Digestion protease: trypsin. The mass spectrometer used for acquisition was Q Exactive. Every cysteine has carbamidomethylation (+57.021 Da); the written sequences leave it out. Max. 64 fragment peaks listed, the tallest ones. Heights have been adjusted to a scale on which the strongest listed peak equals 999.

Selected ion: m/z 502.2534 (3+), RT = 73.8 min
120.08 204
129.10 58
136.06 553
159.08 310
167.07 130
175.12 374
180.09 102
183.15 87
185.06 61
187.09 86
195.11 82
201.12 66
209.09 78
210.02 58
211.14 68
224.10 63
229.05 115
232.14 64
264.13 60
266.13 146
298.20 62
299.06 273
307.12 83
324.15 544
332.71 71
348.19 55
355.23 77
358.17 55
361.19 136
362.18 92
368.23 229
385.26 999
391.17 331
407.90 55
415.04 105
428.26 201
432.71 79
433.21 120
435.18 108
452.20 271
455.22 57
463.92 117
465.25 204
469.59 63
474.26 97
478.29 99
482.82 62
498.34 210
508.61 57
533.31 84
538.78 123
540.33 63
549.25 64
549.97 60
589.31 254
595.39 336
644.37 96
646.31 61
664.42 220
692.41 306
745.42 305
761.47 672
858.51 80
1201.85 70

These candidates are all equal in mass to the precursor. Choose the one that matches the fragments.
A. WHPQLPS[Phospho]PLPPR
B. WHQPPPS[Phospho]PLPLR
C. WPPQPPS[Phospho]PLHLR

B, namely WHQPPPS[Phospho]PLPLR. b and y ion matches: 3 for A, 9 for B and 1 for C.

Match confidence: firm
Peaks accounted for: y1+ at 175.12, y3+ at 385.26, y4+ at 498.34, y5+ at 595.39, y5++ at 298.20, b2+ at 324.15, b3+ at 452.20, b4+ at 549.25, b5+ at 646.31, y3-NH3+ at 368.23, y6-H3PO4+ at 664.42, y6-H3PO4++ at 332.71, y7-H3PO4+ at 761.47, y8-H3PO4+ at 858.51, y9-H3PO4++ at 478.29, b3-NH3+ at 435.18, b4-H2O++ at 266.13, b8-H3PO4++ at 455.22, parent-H3PO4+++ at 469.59, int(PL-CO) at 183.15, int(PP) at 195.11, int(PL) at 211.14